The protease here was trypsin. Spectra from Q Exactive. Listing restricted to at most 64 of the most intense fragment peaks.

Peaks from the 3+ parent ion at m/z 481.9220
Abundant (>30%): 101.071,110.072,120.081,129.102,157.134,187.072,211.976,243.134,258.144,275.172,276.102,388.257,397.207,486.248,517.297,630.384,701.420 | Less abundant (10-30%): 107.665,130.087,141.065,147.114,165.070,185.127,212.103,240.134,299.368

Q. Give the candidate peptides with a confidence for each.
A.
- M(ox)QPLADAAIELQK (99%)

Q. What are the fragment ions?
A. immonium Q 101.071, y1-H2O 129.102, y1-NH3 130.087, y1 147.114, internal-LA-CO 157.134, internal-LA 185.127, internal-AD 187.072, b2-CH4SO 212.103, internal-IE 243.134, y2-NH3 258.144, y2 275.172, b2 276.102, y3 388.257, internal-PLAD 397.207, y4 517.297, y5 630.384, y6 701.420

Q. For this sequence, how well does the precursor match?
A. m/z (calc) = 481.9219; error = +0.2 ppm.

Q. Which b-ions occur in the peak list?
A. b2.

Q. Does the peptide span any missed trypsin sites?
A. No.

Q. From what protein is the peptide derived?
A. Valine--tRNA ligase (valS, Q05873), residues 368 to 380.